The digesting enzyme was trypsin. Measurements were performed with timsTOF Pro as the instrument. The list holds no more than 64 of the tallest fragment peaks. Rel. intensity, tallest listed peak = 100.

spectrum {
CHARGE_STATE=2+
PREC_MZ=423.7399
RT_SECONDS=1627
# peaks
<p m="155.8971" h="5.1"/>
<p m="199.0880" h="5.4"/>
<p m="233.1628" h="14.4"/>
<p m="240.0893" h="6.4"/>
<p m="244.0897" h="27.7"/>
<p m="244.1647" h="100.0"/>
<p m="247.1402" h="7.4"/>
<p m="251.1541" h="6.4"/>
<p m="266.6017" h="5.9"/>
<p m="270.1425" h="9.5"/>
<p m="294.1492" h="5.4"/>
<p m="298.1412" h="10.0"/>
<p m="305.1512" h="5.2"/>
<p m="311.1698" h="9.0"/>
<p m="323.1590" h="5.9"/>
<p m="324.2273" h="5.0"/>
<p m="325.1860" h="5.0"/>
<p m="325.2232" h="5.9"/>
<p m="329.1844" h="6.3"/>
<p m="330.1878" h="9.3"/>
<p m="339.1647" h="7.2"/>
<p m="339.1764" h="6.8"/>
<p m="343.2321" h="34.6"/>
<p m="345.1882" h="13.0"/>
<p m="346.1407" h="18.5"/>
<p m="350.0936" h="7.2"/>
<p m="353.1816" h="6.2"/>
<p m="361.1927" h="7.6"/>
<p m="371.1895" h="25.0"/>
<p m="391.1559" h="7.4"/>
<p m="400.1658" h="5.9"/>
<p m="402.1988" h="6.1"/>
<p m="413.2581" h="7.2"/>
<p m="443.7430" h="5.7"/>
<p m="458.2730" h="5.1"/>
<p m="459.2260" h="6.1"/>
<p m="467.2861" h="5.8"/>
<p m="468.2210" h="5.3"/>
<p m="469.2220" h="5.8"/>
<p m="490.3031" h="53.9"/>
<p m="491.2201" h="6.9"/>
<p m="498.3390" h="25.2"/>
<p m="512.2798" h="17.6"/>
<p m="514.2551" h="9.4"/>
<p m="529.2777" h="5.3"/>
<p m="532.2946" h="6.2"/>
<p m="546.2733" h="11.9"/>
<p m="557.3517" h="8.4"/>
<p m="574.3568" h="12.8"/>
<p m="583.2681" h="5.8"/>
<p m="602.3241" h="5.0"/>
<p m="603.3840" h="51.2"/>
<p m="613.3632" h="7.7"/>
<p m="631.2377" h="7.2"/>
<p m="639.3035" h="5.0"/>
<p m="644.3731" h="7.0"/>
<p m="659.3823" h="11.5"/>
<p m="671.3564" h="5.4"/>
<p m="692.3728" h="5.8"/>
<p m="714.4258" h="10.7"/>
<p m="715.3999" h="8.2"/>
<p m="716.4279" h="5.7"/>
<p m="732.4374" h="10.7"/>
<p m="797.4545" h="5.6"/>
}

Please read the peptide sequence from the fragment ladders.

Neutral precursor mass: 845.465 Da, from m/z 423.7399 at charge 2+.

The y series is read from the C-terminus and starts from water plus a proton (19.018):
y2 244.1647: +225.1469 = a gap that could be K + P
y3 343.2321: +99.0674 = V
y4 490.3031: +147.0710 = F
y5 603.3840: +113.0809 = L/I
y6 732.4374: +129.0534 = E
Between the last y ion and the whole peptide (MH+): 114.04 = a mass that would fit N, or G + G

Partial sequence: [114.04 Da]ELFV[225.1469 Da]. Leu and Ile weigh the same, so both are written L.

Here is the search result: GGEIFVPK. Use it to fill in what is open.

114.04: GG, 114.043 by calculation
225.1469: PK, 225.148 by calculation
Its calculated mass is 845.465 Da, and the precursor gives 845.465.

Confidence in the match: 0.99
Ions assigned: b3 244.0897, y2 244.1647, y3-18 325.2232, b4-18 339.1647, y3 343.2321, y4 490.3031, y5 603.3840, y6-18 714.4258, y6-17 715.3999, y6 732.4374